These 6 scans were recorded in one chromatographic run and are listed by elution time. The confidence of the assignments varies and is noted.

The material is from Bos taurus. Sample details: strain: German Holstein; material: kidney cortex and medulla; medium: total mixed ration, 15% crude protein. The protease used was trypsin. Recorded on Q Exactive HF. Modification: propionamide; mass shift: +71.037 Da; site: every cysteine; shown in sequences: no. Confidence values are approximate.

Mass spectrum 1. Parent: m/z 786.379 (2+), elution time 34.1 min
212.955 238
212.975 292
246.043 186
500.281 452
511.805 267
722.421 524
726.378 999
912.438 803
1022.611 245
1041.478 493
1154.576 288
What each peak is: 500.281 (y4), 726.378 (y6 +PE), 912.438 (y8 +GE), 1041.478 (y9 +E), 1154.576 (y10 +L)
Peptide call: ATSSALEGEPEPQ(deam)VR - 85% or something else - 15%
Matched intensity: 63%; Backbone bonds with an ion: 5 of 14; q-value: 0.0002; Taxon: Bos taurus; Order not fixed by the main ion series: A1-A5, G8-E9, P10-E11, P12-R15

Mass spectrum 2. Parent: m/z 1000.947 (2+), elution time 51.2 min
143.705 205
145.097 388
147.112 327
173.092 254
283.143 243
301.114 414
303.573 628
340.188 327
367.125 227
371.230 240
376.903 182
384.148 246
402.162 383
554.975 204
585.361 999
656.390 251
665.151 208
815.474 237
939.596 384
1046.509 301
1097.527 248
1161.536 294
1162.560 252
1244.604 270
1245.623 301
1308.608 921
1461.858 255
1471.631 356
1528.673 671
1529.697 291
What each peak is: 147.112 (y1 +K), 585.361 (y5), 656.390 (y6 +A), 1046.509 (y9 +NEM(ox)), 1161.536 (y10 +D), 1308.608 (y11 +F), 1528.673 (y13 +GY), 173.092 (b2 +TA), 402.162 (b4 +ND), 371.230 (y3-H2O), 1244.604 (y11-CH4SO), 384.148 (b4-H2O), 145.097 (a2), 301.114 (internal-AND)
Peptide call: TANDAGYFDNEM(ox)APVE(me)VK - 85% or something else - 15%
Matched intensity: 57%; Backbone bonds with an ion: 9 of 17; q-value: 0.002; Taxon: Bos taurus; Order not fixed by the main ion series: T1-A2, N3-D4, G6-Y7, N10-M12, P14-V17

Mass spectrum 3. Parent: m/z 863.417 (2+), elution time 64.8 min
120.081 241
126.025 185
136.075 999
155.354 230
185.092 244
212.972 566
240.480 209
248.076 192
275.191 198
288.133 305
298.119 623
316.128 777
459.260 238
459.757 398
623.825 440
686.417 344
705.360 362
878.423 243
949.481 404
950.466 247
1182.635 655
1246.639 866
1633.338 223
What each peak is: 878.423 (y7), 949.481 (y8 +A), 1246.639 (y11 +PSL), 623.825 (y11++), 705.360 (y12++ +Y), 316.128 (b2 +EW), 298.119 (b2-H2O), 288.133 (a2), 185.092 (internal-PS), 136.075 (immonium Y)
Peptide call: EWYPSLAVM(ox)QESLR isolated at M+1 - 80% or something else - 20%

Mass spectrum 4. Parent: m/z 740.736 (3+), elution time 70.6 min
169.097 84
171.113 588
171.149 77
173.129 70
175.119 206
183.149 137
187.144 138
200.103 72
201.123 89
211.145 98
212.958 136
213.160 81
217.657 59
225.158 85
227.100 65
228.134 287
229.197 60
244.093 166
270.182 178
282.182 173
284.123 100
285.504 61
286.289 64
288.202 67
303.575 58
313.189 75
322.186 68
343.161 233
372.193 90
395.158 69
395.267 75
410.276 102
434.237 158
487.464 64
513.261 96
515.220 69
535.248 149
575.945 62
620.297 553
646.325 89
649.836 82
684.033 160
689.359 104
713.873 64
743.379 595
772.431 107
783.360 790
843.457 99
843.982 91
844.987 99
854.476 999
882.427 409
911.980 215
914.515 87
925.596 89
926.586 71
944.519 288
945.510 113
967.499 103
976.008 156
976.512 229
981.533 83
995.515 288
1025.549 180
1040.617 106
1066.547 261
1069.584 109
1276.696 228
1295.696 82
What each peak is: -
Peptide call: not identified

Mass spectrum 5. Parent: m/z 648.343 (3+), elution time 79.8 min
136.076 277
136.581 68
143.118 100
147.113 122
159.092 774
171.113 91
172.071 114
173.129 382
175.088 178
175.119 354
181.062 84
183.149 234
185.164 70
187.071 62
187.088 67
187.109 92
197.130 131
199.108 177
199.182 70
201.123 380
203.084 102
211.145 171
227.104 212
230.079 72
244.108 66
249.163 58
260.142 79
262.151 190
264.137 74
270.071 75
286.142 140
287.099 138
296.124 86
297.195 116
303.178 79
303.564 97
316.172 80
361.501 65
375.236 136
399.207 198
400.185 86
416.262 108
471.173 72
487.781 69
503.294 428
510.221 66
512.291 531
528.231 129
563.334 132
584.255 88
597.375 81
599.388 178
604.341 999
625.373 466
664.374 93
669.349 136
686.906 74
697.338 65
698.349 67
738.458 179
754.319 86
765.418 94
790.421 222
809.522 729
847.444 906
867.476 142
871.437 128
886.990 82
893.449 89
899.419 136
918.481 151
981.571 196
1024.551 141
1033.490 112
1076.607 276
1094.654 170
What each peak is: 175.119 (y1 +R), 262.151 (y2 +S), 375.236 (y3 +I), 503.294 (y4 +Q), 604.341 (y5 +T), 790.421 (y6 +W), 847.444 (y7 +G), 918.481 (y8 +A), 211.145 (b2 +IP), 512.291 (b5 +VMA), 625.373 (b6 +L), 738.458 (b7 +I), 1024.551 (b10 +GND), 183.149 (a2), 143.118 (internal-IG-CO), 171.113 (internal-IG), 172.071 (internal-GN), 173.129 (internal-IS-CO), 187.071 (internal-DA), 197.130 (internal-PV), 201.123 (internal-IS), 203.084 (internal-MA), 230.079 (internal-ND), 244.108 (internal-GW), 287.099 (internal-GND), 399.207 (internal-PVMA), 400.185 (internal-IGND), 159.092 (immonium W)
Peptide call: IPVMALIGNDAGWTQISR isolated at M+1 - 95% or IPVMALIGN(deam)DAGWTQISR - 5%
Matched intensity: 57%; Backbone bonds with an ion: 12 of 17; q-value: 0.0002; Taxon: Bos taurus; Order not fixed by the main ion series: I1-P2, V3-A5, G8-D10

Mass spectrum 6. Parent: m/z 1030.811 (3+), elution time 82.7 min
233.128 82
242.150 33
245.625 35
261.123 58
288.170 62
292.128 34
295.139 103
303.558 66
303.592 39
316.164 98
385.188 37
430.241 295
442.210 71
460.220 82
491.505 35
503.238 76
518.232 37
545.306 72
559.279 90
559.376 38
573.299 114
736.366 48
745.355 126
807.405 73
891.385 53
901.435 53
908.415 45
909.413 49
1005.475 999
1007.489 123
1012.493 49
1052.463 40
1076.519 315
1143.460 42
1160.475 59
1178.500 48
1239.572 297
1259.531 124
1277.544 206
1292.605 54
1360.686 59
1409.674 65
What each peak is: 430.241 (y4), 559.279 (y5 +E), 745.355 (y6 +W), 908.415 (y7 +Y), 1005.475 (y8 +P), 503.238 (y8++), 1076.519 (y9 +A), 1239.572 (y10 +Y), 1409.674 (y12 +GL), 1178.500 (b10), 1277.544 (b11 +V), 316.164 (y3-NH3), 891.385 (y7-NH3), 1160.475 (b10-H2O), 1259.531 (b11-H2O), 233.128 (internal-PY-CO), 261.123 (internal-PY), 292.128 (internal-FSG), 460.220 (internal-PAFSG), 573.299 (internal-PAFSGL), 909.413 (y7 isotope)
Peptide call: EVGTSYGCYFVPAFSGLYAPYWEPSAR isolated at M+2 - 90%
Matched intensity: 74%; Backbone bonds with an ion: 10 of 26; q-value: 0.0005; Order not fixed by the main ion series: E1-F10, P12-S15, G16-L17, P24-R27